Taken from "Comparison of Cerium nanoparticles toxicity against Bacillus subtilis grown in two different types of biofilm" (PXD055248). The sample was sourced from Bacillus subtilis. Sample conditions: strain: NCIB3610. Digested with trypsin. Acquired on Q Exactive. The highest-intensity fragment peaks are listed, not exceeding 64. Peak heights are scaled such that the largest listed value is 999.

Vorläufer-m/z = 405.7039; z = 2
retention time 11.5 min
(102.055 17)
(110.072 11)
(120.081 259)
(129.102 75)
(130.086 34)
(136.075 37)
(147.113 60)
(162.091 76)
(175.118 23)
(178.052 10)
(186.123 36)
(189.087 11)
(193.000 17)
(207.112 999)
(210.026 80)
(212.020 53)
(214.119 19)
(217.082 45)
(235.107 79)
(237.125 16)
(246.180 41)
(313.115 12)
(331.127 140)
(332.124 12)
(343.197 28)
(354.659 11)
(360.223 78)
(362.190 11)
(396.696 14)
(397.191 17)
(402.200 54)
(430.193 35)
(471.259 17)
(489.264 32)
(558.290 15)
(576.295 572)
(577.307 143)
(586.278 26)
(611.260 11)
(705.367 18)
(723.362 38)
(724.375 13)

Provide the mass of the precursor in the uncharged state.
809.393 Da = 2 × (m/z − 1.00728).

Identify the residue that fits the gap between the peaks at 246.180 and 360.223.
The spacing of 114.043 matches asparagine (N), whose residue mass is 114.043.

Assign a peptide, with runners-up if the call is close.
SFSENVK
Assignment confidence: near certain

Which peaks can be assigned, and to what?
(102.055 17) E immonium
(110.072 11) ?
(120.081 259) F immonium
(129.102 75) y1-H2O
(130.086 34) y1-NH3
(136.075 37) ?
(147.113 60) y1
(162.091 76) ?
(175.118 23) ?
(178.052 10) ?
(186.123 36) int NV-CO
(189.087 11) int SE-CO
(193.000 17) ?
(207.112 999) a2
(210.026 80) ?
(212.020 53) ?
(214.119 19) int NV
(217.082 45) int SE
(235.107 79) b2
(237.125 16) ?
(246.180 41) y2
(313.115 12) ?
(331.127 140) ?
(332.124 12) ?
(343.197 28) y3-NH3
(354.659 11) ?
(360.223 78) y3
(362.190 11) y6++
(396.696 14) precursor-H2O++
(397.191 17) precursor-NH3++
(402.200 54) ?
(430.193 35) int SENV
(471.259 17) y4-H2O
(489.264 32) y4
(558.290 15) y5-H2O
(576.295 572) y5
(577.307 143) ?
(586.278 26) ?
(611.260 11) ?
(705.367 18) ?
(723.362 38) y6
(724.375 13) ?

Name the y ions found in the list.
y1, y2, y3, y4, y5 and y6.

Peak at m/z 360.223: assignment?
The ion y3 accounts for m/z 360.223: the last 3 residues (NVK), charge 1+.